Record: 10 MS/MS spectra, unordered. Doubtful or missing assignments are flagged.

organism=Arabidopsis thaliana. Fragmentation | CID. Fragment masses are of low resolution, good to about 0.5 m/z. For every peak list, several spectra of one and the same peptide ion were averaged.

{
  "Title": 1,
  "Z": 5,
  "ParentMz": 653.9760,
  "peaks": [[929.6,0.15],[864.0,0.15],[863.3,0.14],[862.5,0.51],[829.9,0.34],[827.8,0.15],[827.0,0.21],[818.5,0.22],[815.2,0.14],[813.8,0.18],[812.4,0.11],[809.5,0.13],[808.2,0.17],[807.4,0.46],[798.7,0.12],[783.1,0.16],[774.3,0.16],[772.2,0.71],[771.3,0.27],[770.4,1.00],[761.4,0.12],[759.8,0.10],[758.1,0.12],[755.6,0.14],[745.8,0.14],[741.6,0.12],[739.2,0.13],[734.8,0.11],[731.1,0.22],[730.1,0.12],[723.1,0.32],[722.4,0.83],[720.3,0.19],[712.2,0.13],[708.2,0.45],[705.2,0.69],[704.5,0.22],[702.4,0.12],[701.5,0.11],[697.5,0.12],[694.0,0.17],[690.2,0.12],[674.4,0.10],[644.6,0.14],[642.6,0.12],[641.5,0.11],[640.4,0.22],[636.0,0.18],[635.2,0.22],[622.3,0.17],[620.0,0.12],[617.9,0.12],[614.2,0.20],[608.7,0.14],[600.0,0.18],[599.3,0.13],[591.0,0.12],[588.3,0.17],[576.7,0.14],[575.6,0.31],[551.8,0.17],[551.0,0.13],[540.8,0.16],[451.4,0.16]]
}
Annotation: {"y5": 588.3, "y6": 701.5, "y13++": 722.4, "y14++": 772.2, "y15++": 807.4, "y16++": 864.0, "y17++": 929.6, "b10++": 705.2, "b11++": 770.4, "b13++": 862.5}
Top candidate: [+304.2054]-LEPTRPSIPIMLAVGAVHQHLIQN[+0.9840]GLR (confidence 80%); alternatively [+304.2054]-LEPTRPSIPIMLAVGAVHQHLIQ[+0.9840]NGLR (confidence 15%)

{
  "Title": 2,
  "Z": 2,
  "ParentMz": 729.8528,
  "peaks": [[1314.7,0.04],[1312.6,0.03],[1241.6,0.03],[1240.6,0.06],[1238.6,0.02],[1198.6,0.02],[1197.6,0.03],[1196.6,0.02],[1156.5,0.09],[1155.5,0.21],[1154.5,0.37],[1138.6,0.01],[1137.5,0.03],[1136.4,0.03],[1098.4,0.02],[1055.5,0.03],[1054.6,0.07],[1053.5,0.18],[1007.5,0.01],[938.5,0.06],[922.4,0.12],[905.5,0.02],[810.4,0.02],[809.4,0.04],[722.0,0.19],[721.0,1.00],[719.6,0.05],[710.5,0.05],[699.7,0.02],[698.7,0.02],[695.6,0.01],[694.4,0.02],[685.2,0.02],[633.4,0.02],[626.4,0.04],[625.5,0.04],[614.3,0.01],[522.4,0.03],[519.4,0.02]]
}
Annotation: {"y8": 922.4, "y9": 1053.5, "b5": 809.4, "b6": 938.5, "b8": 1197.6, "b2-H2O": 519.4, "precursor-H2O++": 721.0, "b5 isotope": 810.4, "y9 isotope": 1054.6, "b8 isotope": 1198.6}
Top candidate: [+304.2054]-TMNASEC[+57.0215]VSR (confidence 99%)

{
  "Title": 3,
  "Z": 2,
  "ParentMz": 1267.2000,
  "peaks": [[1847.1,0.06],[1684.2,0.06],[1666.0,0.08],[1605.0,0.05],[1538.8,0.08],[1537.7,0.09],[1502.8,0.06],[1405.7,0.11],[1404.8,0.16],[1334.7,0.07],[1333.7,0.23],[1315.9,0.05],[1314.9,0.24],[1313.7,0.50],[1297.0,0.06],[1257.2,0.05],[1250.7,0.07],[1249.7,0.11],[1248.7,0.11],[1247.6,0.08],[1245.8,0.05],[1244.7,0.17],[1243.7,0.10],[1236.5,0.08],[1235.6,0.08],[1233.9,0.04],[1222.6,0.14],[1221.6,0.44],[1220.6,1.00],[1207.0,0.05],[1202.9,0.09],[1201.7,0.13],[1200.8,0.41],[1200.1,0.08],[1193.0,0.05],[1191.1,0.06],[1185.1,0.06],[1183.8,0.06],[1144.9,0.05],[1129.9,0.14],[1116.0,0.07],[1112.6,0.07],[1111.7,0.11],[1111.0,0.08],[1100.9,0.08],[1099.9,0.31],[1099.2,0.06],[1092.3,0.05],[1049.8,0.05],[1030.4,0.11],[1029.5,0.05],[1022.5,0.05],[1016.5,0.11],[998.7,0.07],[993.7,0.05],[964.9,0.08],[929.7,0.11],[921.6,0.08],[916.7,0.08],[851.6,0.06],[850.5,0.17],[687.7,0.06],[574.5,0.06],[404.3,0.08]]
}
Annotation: {"y7": 850.5, "y8": 921.6, "y9": 1022.5, "y11": 1220.6, "y12": 1333.7, "y13": 1404.8, "y15": 1605.0, "y17": 1847.1, "b3": 574.5, "b4": 687.7, "b6": 929.7, "b7": 1016.5, "b8": 1129.9, "b9": 1200.8, "b10": 1313.7, "b14": 1684.2, "b7-H2O": 998.7, "b8-H2O": 1111.7, "b9-NH3": 1183.8, "b10-NH3": 1297.0, "b14-H2O": 1666.0, "y3 or b1": 404.3, "y7 isotope": 851.6, "b9 isotope": 1201.7, "y11 isotope": 1221.6, "b10 isotope": 1314.9, "y12 isotope": 1334.7, "y13 isotope": 1405.7}
Top candidate: [+304.2054]-VGLIQNSIALPTTAPFSDQTR (confidence 99%)

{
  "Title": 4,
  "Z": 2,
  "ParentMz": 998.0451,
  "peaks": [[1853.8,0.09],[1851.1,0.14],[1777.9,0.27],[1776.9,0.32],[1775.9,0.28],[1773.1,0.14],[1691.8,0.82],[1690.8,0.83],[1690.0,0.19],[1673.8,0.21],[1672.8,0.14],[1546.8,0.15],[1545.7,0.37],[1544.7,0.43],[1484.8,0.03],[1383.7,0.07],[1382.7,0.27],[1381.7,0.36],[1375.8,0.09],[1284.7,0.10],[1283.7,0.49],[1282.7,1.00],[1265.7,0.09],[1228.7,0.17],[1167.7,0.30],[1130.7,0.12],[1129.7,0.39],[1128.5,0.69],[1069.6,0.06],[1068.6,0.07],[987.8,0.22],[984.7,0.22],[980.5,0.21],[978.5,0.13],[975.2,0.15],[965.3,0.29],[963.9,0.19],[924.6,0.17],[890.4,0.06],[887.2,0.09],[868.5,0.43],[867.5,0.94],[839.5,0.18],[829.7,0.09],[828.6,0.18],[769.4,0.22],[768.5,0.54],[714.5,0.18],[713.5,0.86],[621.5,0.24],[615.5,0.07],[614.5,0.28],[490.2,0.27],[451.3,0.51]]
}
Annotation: {"y1": 451.3, "y2": 614.5, "y3": 713.5, "y4": 828.6, "y6": 984.7, "y8": 1128.5, "b2": 490.2, "b3": 621.5, "b4": 768.5, "b5": 867.5, "b6": 924.6, "b8": 1068.6, "b9": 1167.7, "b10": 1282.7, "b11": 1381.7, "b12": 1544.7, "b10-NH3": 1265.7, "a5": 839.5, "y2 isotope": 615.5, "y3 isotope": 714.5, "b4 isotope": 769.4, "y4 isotope": 829.7, "b5 isotope": 868.5, "b8 isotope": 1069.6, "b10 isotope": 1283.7, "b11 isotope": 1382.7, "b12 isotope": 1545.7}
Top candidate: [+304.2054]-GQMFVGSGVDVYK[+304.2054] (confidence 99%)

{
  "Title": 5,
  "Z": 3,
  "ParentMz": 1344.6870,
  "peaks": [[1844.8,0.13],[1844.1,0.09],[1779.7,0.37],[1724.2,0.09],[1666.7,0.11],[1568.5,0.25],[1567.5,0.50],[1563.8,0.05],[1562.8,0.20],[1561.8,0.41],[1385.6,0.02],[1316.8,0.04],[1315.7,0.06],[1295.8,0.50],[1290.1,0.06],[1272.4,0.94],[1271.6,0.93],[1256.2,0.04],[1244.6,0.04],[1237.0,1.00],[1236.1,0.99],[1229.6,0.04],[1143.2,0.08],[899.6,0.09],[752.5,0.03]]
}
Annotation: {"y8": 899.6, "y14": 1561.8, "b11": 1385.6, "b21++": 1236.1, "b22++": 1271.6, "b27++": 1567.5, "b29++": 1666.7, "b31++": 1779.7, "b32++": 1844.1, "y14 isotope": 1562.8}
Top candidate: [+304.2054]-DLETPGLANVAATVM[+15.9949]NLHGFVAPSDYEPTLIEVVE (confidence 60%)

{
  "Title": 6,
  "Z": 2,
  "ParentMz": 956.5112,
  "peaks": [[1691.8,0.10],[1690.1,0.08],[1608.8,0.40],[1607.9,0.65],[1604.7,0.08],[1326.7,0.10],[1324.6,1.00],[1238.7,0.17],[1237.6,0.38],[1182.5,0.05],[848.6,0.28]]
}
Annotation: {"y7": 848.6, "y10": 1237.6, "y11": 1324.6, "y10 isotope": 1238.7}
Top candidate: [+304.2054]-LGISYPELTEMQAR (confidence 60%)

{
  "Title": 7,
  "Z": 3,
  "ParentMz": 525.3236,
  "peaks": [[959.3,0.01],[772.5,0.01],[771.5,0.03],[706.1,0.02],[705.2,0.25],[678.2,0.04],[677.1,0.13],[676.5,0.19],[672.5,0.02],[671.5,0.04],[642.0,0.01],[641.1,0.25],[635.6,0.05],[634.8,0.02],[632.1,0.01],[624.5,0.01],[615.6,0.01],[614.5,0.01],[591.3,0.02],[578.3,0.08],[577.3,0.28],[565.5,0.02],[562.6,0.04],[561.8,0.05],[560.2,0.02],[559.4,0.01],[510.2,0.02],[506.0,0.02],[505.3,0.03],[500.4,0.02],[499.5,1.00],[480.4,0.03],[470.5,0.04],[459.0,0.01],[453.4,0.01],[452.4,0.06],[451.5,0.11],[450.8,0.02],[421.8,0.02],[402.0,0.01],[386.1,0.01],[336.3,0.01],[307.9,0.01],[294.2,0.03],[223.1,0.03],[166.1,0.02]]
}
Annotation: {"y2": 223.1, "y3": 294.2, "y5": 480.4, "y6": 577.3, "y7++": 505.3, "y8++": 561.8, "b1": 452.4, "b3++": 499.5, "b5++": 591.3, "b6++": 641.1, "b7++": 676.5, "b8++": 705.2, "b1 isotope": 453.4, "y6 isotope": 578.3}
Top candidate: [+304.2054]-FLK[+304.2054]PSVAGF (confidence 99%)

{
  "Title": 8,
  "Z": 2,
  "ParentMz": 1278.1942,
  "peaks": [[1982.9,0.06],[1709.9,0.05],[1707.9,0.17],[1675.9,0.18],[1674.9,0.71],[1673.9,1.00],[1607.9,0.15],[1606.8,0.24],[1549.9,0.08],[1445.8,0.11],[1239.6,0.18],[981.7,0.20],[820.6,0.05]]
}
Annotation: {"y8": 981.7, "y10": 1239.6, "y14": 1549.9, "y15": 1606.8, "y16": 1707.9, "b12": 1445.8, "b14": 1673.9, "a5": 820.6, "y15 isotope": 1607.9, "b14 isotope": 1674.9}
Top candidate: [+304.2054]-LSPVFTGGPGVEEVPPIWVDR (confidence 90%)

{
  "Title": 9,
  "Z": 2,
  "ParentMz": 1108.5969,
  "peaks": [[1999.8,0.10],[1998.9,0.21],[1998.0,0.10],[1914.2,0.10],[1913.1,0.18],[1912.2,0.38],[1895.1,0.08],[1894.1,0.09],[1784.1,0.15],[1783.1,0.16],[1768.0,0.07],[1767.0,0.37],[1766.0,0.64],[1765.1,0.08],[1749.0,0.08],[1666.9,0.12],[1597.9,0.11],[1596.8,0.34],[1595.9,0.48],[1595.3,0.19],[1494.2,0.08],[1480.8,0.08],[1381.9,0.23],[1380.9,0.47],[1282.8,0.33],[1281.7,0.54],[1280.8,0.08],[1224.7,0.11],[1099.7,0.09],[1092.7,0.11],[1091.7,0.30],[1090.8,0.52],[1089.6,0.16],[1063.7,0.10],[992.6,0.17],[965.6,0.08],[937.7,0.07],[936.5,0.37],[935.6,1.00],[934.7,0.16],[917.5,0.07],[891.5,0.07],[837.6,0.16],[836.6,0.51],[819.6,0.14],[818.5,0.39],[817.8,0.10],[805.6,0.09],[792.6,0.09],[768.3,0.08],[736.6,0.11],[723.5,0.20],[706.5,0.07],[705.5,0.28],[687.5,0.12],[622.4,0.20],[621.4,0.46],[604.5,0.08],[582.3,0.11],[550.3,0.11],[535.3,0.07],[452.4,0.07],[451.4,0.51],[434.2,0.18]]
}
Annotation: {"y1": 451.4, "y2": 550.3, "y3": 621.4, "y4": 736.6, "y6": 965.6, "y9": 1224.7, "y10": 1281.7, "y11": 1380.9, "y15": 1783.1, "b1": 434.2, "b2": 535.3, "b3": 622.4, "b4": 723.5, "b5": 836.6, "b6": 935.6, "b7": 992.6, "b12": 1480.8, "b13": 1595.9, "b14": 1666.9, "b15": 1766.0, "y15-H2O": 1765.1, "b4-H2O": 705.5, "b5-H2O": 818.5, "b6-H2O": 917.5, "b8-H2O": 1089.6, "b15-NH3": 1749.0, "y3-NH3 or b3-H2O": 604.5, "precursor-H2O++": 1099.7, "y1 isotope": 452.4, "b4-H2O isotope": 706.5, "b5-H2O isotope": 819.6, "b5 isotope": 837.6, "b6 isotope": 936.5, "y10 isotope": 1282.8, "y11 isotope": 1381.9, "b13 isotope": 1596.8, "b15 isotope": 1767.0, "y15 isotope": 1784.1}
Top candidate: [+304.2054]-ETSTIVGDGSTQDAVK[+304.2054] (confidence 99%)

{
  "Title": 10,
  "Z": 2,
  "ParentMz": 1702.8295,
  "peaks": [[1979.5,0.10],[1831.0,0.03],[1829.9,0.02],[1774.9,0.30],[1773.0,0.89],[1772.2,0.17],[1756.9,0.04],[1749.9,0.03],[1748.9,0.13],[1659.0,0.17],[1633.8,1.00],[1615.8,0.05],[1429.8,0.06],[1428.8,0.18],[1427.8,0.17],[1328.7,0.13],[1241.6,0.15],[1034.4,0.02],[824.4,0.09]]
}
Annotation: {"y10": 1428.8, "b9": 1328.7, "b10": 1427.8, "b13": 1773.0, "b14": 1829.9, "y12-NH3": 1615.8, "b5-H2O": 824.4, "b7-H2O": 1034.4, "y10 isotope": 1429.8, "b14 isotope": 1831.0}
Top candidate: [+304.2054]-TTYGDPLIYVTEN[+0.9840]GFSTPGDEDFEK[+304.2054] (confidence 60%)